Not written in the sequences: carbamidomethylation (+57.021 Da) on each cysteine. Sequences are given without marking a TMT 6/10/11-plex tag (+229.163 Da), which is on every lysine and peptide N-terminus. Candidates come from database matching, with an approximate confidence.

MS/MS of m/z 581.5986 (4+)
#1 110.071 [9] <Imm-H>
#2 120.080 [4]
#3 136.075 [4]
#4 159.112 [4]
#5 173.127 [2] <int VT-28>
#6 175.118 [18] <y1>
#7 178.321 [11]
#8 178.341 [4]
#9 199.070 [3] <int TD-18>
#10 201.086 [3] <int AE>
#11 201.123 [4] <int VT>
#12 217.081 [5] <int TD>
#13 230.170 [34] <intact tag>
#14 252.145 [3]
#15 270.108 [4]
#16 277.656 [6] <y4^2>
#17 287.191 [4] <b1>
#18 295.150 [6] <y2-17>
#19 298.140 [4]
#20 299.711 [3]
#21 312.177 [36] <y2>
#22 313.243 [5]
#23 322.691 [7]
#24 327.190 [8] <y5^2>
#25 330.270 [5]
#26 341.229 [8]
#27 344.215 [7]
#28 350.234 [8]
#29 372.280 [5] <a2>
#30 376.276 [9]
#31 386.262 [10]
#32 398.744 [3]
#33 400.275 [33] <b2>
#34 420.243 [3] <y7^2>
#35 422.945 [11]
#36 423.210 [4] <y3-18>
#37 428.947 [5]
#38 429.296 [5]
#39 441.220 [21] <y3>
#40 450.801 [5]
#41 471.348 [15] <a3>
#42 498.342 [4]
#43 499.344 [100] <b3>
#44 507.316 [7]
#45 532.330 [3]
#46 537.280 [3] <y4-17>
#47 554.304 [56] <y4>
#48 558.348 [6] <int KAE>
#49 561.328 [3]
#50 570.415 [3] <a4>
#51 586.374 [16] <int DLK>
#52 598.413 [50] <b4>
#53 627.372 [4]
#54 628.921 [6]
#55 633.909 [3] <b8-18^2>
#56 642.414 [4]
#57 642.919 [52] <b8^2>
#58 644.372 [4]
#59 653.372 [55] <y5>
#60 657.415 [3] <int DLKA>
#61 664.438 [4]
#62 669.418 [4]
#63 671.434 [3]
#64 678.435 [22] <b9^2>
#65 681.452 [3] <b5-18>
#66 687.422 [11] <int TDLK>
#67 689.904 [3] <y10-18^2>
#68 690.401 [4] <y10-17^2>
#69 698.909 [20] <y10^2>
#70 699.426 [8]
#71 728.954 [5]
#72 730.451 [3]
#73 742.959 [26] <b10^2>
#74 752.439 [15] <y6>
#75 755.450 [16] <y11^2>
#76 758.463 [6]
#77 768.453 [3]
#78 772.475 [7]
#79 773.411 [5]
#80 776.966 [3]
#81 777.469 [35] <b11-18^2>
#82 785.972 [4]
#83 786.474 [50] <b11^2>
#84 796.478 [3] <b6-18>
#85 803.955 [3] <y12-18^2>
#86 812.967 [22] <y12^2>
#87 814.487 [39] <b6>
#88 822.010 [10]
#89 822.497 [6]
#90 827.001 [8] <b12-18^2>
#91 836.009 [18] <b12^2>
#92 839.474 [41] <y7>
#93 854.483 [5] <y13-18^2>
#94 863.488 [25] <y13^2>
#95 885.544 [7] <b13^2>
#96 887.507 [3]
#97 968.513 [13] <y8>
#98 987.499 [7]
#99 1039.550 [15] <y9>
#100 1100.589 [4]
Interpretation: GLVVTDLKAESVVLEHR
Confidence: secure
PTMs: only the fixed ones
Precursor mass error: -1.0 ppm
Intensity explained: 80%
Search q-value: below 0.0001
Protein's organism: Homo sapiens
Residues the ladder does not order: none
Further peaks fit a co-eluting peptide: ISMPDVDLHMK/3 at m/z 581.99, with 376.28 y1, 507.32 y2, 561.33 b3, 644.37 y3, 773.41 b5, 987.50 b7, 1100.59 b8

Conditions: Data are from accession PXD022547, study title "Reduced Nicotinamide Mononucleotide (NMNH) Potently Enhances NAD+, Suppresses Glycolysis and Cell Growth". The sample was sourced from Homo sapiens. Recorded for this sample: material: cultured cells. Enzymatic digestion was performed using trypsin. The instrument was Orbitrap Fusion Lumos, and the fragmentation method was HCD.